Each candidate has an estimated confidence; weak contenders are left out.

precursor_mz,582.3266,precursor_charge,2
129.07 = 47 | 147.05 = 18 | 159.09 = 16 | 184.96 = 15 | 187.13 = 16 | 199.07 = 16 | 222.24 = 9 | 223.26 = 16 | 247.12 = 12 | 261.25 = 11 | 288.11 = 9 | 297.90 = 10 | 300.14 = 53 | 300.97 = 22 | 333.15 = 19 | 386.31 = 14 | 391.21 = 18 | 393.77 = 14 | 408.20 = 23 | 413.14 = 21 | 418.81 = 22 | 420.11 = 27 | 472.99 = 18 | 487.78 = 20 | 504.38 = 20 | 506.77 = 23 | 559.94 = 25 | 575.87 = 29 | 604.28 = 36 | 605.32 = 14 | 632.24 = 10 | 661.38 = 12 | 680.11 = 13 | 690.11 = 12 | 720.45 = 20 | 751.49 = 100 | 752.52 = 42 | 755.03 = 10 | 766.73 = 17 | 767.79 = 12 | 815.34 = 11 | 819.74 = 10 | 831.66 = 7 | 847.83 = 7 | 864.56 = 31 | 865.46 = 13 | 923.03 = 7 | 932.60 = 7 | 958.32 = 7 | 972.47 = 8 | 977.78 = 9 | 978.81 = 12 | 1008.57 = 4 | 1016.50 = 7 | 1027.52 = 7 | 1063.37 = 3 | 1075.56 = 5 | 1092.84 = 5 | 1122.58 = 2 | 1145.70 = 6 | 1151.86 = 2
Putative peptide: ADLLFALSWK
Posterior probability: 0.99
Chemical formula: C57H86N12O14
Monoisotopic mass: 1162.6386 Da
Precursor mass error: +0.0 ppm
Explained intensity: 44%
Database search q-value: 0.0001
Measured neutral mass: 1162.639 Da
Peaks accounted for: y1-H2O 129.07, y1 147.05, b2 187.13, b3 300.14, y2 333.15, b4 413.14, y3 420.11, y5 604.28, y5 isotope 605.32, y6 751.49, y6 isotope 752.52, y7 864.56, y7 isotope 865.46, y8 977.78, y9-NH3 1075.56

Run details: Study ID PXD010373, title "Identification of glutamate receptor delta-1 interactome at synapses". Biological source: Mus musculus. Experimental condition: strain: Swiss; material: brain synaptic membrane fraction; time: postnatal day 15; extract: immunoprecipitation, on-bead tryptic digest. Proteins were proteolysed with trypsin. Setup: Orbitrap Fusion Lumos, HCD. Low-resolution MS/MS; allow 0.5 m/z on fragment masses.